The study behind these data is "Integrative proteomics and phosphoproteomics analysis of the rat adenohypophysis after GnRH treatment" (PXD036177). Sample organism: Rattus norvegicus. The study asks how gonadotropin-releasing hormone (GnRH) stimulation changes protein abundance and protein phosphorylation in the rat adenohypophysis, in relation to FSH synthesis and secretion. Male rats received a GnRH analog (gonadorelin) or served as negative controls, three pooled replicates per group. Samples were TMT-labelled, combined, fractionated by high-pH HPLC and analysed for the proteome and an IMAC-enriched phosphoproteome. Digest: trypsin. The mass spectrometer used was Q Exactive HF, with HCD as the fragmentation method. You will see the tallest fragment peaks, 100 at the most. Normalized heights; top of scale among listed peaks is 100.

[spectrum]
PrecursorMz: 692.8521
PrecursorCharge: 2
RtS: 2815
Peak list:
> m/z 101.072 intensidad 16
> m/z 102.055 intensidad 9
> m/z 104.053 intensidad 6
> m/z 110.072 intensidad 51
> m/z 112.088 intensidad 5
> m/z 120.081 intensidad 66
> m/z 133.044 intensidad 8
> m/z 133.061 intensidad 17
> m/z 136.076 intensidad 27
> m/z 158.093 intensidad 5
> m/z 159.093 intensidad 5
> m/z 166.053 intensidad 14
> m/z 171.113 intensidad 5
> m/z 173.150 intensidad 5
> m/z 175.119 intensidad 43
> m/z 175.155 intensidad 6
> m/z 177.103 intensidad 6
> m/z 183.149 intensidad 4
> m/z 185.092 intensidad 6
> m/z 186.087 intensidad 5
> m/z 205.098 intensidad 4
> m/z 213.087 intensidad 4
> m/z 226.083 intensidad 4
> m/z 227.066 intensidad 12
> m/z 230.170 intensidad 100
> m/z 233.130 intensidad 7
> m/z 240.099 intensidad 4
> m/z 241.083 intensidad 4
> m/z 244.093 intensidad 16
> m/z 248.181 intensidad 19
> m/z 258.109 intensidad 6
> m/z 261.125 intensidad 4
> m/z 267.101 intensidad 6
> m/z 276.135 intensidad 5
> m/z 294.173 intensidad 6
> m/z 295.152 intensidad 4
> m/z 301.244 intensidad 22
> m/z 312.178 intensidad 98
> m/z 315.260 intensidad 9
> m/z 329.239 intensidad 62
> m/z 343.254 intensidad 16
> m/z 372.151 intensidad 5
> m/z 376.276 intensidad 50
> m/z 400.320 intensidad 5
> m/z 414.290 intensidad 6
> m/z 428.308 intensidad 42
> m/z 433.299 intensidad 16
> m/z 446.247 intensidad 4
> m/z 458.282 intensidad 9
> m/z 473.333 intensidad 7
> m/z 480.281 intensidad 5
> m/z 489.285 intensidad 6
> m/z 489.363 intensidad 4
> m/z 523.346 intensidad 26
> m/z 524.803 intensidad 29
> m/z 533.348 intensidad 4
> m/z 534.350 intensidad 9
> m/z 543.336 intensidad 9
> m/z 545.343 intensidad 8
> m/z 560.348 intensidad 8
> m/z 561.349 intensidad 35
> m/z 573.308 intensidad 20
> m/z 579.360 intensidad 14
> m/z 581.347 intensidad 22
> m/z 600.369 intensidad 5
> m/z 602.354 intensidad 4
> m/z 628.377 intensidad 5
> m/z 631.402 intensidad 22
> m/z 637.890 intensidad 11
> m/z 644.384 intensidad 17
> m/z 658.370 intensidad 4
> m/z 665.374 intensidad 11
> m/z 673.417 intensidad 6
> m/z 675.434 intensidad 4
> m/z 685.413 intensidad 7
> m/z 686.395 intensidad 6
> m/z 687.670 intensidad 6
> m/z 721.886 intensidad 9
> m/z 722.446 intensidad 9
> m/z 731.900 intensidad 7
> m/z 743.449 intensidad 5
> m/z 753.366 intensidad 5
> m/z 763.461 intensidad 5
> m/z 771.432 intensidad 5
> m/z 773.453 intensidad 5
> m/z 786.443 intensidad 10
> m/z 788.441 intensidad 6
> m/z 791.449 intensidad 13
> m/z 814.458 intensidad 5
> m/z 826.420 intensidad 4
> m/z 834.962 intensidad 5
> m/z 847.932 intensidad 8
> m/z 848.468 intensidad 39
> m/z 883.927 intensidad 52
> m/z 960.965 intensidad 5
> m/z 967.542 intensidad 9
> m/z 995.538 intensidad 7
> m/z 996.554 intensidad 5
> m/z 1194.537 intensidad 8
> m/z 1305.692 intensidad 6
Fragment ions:
133.061: y1
343.254: b1
414.290: b2
543.336: b3
644.384: b4
791.449: b5
848.468: b6
995.538: b7
244.093: y2-H2O
372.151: y3-H2O
315.260: a1
967.542: a7
101.072: immonium Q
102.055: immonium E
120.081: immonium F
230.170: whole tag
Possible peptides:
1) (tmt)-IAETFGFQEN (0.90)
Error: +1.7 ppm; Share of listed intensity explained: 25%; Protein's organism: Rattus norvegicus; Specificity: one end was not made by the enzyme; Order taken from the database: Q8-E9